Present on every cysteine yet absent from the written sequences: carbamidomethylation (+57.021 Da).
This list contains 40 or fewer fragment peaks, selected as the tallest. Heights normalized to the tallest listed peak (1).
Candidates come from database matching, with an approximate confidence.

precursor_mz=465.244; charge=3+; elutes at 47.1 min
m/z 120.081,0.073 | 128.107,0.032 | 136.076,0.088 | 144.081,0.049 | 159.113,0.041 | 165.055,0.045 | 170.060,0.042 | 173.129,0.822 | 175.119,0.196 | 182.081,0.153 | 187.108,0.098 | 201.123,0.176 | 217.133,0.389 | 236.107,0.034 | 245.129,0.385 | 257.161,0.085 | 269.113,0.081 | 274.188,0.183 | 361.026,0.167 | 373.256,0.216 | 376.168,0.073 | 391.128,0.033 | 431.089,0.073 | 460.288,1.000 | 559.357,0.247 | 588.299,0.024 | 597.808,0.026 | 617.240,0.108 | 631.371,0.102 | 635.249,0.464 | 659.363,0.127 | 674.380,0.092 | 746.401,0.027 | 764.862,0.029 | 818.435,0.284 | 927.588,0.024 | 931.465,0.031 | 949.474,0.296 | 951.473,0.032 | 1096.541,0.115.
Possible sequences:
#1 SIPFMGSDVSVVR (very strong, 99%)
Mods: none; Elemental formula: C61H100N16O19S; Explained intensity: 81%; Backbone bonds with an ion: 10 of 12; Source protein: Saccharopine dehydrogenase-like oxidoreductase (SCCPDH, Q8NBX0); Species: Homo sapiens
Interpreted peaks:
175.119  y(1) +R
274.188  y(2) +V
373.256  y(3) +V
460.288  y(4) +S
559.357  y(5) +V
674.380  y(6) +D
818.435  y(8) +GS
949.474  y(9) +M
1096.541  y(10) +F
201.123  b(2) +SI
257.161  y(2)-NH3
931.465  y(9)-H2O
588.299  y(11)-H2O++
173.129  a(2)
159.113  int. VS-CO
187.108  int. VS
217.133  int. PF-CO
245.129  int. PF
376.168  int. PFM
391.128  int. MGSD
635.249  int. PFMGSD
120.081  imm(F)

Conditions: Source organism: Homo sapiens. The experiment used HCD for fragmentation.